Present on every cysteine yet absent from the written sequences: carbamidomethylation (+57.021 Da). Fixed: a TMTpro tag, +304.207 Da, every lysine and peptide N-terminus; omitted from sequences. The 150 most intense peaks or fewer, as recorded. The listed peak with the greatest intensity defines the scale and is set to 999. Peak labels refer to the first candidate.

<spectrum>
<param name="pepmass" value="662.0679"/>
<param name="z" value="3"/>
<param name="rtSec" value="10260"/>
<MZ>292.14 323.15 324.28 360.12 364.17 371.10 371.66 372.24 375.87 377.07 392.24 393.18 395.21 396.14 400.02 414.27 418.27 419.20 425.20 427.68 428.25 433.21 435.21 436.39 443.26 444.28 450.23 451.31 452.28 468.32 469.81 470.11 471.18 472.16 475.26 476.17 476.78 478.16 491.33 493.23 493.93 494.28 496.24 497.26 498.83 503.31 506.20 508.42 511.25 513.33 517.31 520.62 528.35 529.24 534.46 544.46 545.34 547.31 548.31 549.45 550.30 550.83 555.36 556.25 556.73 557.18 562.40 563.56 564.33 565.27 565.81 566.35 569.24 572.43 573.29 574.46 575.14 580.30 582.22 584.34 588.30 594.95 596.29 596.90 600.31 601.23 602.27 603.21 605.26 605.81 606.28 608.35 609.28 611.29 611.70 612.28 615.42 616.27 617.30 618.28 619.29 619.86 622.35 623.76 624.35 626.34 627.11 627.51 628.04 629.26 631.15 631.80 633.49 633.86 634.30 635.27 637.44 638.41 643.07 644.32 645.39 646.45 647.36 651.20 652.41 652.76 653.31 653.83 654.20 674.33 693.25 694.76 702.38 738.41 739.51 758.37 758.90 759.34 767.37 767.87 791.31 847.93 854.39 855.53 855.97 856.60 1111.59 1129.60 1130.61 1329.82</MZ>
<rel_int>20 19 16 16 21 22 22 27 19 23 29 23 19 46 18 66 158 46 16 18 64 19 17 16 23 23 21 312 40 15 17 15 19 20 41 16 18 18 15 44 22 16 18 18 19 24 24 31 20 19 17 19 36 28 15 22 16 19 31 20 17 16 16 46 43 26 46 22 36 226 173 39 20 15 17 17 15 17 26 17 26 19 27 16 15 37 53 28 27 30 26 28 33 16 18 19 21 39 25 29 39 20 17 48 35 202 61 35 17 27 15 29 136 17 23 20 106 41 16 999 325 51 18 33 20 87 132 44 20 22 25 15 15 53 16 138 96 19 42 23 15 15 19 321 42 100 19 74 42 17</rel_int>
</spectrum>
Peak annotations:
y1 +K: 451.31
y2 +W: 637.44
y3 +T: 738.41
y6 +PFF: 1129.60
y6(2+): 565.27
b1 +L: 418.27
b5: 855.53
b10-H2O(2+): 758.37
b1 isotope: 419.20
y1 isotope: 452.28
y2 isotope: 638.41
y3 isotope: 739.51
y6 isotope: 1130.61
Proposed peptide: LVQPIPFFTWK
Confidence in the match: very strong, 99%
Chemical formula: C87[13C]14H152N16[15N]4O20; Precursor error: -1.2 ppm; Intensity explained: 22%; Bonds covered: 5 of 10; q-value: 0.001; Species: Homo sapiens; Precursor neutral mass: 1983.182 Da

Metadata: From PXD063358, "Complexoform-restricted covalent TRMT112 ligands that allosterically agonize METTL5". The sample derives from Homo sapiens. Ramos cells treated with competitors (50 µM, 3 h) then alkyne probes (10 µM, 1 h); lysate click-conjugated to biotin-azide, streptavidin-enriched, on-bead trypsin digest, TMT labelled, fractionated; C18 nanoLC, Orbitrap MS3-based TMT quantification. Sample conditions: strain: Ramos; material: cells; extract: streptavidin enrichment of probe-labelled proteins (protein-directed ABPP); method: TMT multiplex, MS3, Orbitrap; multiplexed conditions: DMSO or competitors FWG-1A, FWG-1B, FWG-2A, FWG-2B (50 µM, 3 h) followed by alkyne probes FWG-3A, FWG-3B, FWG-4A, FWG-4B (10 µM, 1 h); fraction: 03. Cleavage enzyme: trypsin. The fragments were produced by CID. Fragment m/z values are accurate only to about 0.5.